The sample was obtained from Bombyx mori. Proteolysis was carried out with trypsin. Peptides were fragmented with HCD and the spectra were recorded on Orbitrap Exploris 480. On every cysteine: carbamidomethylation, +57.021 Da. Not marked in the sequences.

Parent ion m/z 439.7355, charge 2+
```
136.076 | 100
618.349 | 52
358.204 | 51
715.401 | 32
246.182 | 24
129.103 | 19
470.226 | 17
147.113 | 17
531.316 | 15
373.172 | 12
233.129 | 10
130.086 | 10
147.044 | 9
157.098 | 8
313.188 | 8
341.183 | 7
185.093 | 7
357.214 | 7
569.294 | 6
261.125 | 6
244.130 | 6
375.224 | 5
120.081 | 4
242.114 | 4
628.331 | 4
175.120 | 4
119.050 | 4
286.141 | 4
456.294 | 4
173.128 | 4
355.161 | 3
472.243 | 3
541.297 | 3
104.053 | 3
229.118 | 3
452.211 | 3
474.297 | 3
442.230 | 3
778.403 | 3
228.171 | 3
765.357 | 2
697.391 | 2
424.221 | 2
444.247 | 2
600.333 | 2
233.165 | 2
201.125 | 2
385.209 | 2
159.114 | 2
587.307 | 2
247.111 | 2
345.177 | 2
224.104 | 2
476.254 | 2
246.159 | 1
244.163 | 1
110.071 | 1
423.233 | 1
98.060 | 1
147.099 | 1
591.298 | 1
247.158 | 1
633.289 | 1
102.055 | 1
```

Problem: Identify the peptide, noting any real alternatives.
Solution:
- YPSGVEVK 99%

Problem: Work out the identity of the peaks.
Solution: Imm-E 102.055 | y1-H2O 129.103 | y1-NH3 130.086 | Imm-Y 136.076 | y1 147.113 | int(GV) 157.098 | int(PS) 185.093 | int(VE-CO) 201.125 | int(PSG-H2O) 224.104 | y2-H2O 228.171 | int(VE) 229.118 | a2 233.129 | int(PSG) 242.114 | int(SGV) 244.130 | y2 246.182 | b2 261.125 | int(GVE) 286.141 | int(PSGV) 341.183 | y3-H2O 357.214 | y7^2+ 358.204 | int(SGVE) 373.172 | y3 375.224 | int(GVEV) 385.209 | int(PSGVE) 470.226 | y4 474.297 | y5 531.316 | int(PSGVEV) 569.294 | y6-H2O 600.333 | y6 618.349 | b6 633.289 | y7-H2O 697.391 | y7 715.401

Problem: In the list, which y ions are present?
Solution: y1, y2, y3, y4, y5, y6 and y7.

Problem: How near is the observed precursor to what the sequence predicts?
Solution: Since the calculated m/z is 439.7345, the error works out to +2.2 ppm.

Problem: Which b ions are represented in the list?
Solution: b2 and b6.

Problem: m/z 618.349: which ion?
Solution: m/z 618.349 = y6; the last 6 residues (SGVEVK), charge 1+.